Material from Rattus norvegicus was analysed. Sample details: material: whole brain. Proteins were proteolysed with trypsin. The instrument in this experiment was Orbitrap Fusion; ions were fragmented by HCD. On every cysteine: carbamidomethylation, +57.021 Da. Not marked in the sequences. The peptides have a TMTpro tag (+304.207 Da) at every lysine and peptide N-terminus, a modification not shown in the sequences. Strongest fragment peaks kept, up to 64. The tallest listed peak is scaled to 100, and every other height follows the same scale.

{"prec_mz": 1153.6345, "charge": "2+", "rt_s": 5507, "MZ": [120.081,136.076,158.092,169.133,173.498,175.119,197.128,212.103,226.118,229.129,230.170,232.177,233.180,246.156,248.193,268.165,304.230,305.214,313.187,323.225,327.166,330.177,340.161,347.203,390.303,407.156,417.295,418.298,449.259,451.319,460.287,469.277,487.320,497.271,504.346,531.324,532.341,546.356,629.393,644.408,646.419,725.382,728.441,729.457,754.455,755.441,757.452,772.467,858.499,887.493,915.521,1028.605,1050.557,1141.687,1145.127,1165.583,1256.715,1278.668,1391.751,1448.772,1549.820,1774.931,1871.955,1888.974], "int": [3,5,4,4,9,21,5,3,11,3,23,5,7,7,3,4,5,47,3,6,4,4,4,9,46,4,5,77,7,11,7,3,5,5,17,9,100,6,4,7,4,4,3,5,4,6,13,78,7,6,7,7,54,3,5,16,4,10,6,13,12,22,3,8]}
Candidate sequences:
- LNPQTGLIDYDQLALTAR: 0.99
Monoisotopic mass: 2305.2603 Da
Precursor mass error: -2.5 ppm
Intensity explained: 85%
Bonds covered: 17 of 17
Source protein: Serine hydroxymethyltransferase (Shmt2, A6HQW0)
Order not fixed by the main ion series: none
Interpreted peaks: 175.119: y1+, 246.156: y2+, 347.203: y3+, 460.287: y4+, 531.324: y5+, 644.408: y6+, 772.467: y7+, 887.493: y8+, 1050.557: y9+, 1165.583: y10+, 1278.668: y11+, 1391.751: y12+, 1448.772: y13+, 1549.820: y14+, 1774.931: y16+, 1888.974: y17+, 418.298: b1+, 532.341: b2+, 629.393: b3+, 757.452: b4+, 858.499: b5+, 915.521: b6+, 1028.605: b7+, 1141.687: b8+, 1256.715: b9+, 158.092: y1-NH3+, 229.129: y2-NH3+, 330.177: y3-NH3+, 754.455: y7-H2O+, 755.441: y7-NH3+, 1871.955: y17-NH3+, 390.303: a1+, 504.346: a2+, 729.457: a4+, 1145.127: precursor-NH3++, 212.103: internal-NP, 226.118: internal-PQ, 313.187: internal-QLA, 327.166: internal-PQT, 340.161: internal-NPQ, 407.156: internal-YDQ, 497.271: internal-PQTGL, 136.076: Y immonium, 305.214: intact tag